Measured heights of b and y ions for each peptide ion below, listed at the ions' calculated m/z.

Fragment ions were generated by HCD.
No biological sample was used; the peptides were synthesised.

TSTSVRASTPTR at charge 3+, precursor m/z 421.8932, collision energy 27
175.119 3 y1
187.113 1 y3 2+
189.087 11 b2
373.219 6 y3
394.722 2 y7 2+
444.257 6 y8 2+
487.773 30 y9 2+
538.296 100 y10 2+
581.812 51 y11 2+
632.336 2 y6

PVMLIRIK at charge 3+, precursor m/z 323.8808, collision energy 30
147.113 6 y1
197.128 26 b2
260.197 4 y2
265.195 2 y4 2+
321.737 9 y5 2+
328.169 11 b3
355.723 4 b6 2+
387.257 13 y6 2+
416.298 18 y3
436.791 5 y7 2+
529.382 62 y4
642.466 100 y5
773.507 48 y6

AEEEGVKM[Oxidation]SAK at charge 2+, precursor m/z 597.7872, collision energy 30
147.113 35 y1
201.087 100 b2
218.150 10 y2
305.182 12 y3
330.130 32 b3
368.705 11 y7 2+
433.226 23 y8 2+
452.217 17 y4
459.172 9 b4
497.747 87 y9 2+
516.194 9 b5
562.269 42 y10 2+
580.312 39 y5
615.262 12 b6
679.381 10 y6
736.402 73 y7
865.445 44 y8
994.487 51 y9
1048.462 14 b10

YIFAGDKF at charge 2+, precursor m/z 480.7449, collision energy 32
166.086 9 y1
277.155 41 b2
294.181 35 y2
342.671 3 y6 2+
409.208 9 y3
424.223 4 b3
466.230 34 y4
537.267 43 y5
684.335 100 y6
797.419 10 y7